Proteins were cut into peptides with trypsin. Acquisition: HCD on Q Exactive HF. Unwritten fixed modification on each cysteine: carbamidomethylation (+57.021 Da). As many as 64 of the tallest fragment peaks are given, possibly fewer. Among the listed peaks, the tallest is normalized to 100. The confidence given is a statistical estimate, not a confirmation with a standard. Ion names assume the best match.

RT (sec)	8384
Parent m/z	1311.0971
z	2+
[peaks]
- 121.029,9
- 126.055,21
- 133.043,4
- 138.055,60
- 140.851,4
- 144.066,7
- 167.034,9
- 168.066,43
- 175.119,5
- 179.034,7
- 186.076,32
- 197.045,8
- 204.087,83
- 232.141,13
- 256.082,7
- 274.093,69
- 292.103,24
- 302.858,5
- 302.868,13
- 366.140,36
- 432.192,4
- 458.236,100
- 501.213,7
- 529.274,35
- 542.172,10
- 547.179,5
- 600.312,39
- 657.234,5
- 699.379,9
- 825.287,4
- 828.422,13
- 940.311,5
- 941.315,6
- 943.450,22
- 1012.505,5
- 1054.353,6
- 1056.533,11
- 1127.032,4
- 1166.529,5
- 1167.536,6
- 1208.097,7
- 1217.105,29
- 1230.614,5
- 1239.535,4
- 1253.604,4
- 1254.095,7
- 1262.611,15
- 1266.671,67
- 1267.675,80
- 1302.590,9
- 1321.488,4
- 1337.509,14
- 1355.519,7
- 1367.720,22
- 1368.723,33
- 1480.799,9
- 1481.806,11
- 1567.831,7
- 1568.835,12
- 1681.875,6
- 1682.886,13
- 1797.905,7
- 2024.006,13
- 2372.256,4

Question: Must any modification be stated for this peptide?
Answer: Yes, report phosphorylation on S5.

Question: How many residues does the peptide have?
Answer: The peptide has 24 residues.

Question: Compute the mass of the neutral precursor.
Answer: Take the m/z, subtract 1.00728, multiply what remains by 2, and you get 2620.180 Da.

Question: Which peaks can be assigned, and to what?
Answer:
- y1, 175.119
- y2, 232.141
- y4, 458.236
- y5, 529.274
- y6, 600.312
- y7, 699.379
- y8, 828.422
- y9, 943.450
- y10, 1056.533
- y12, 1266.671
- y13, 1367.720
- y14, 1480.799
- y15, 1567.831
- y16, 1681.875
- b4, 432.192
- b7, 825.287
- b8, 940.311
- b9, 1054.353
- b12, 1355.519
- b5-H3PO4, 501.213
- b12-H2O, 1337.509
- prec-NH3++, 1302.590
- Imm-C(cam), 133.043
- b8 isotope, 941.315
- y12 isotope, 1267.675
- y13 isotope, 1368.723
- y14 isotope, 1481.806
- y15 isotope, 1568.835

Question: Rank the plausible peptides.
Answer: TGLCS(ph)PEDNSLTPLLDEVAAPEGR (high, 98%)

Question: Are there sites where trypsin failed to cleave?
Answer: None present.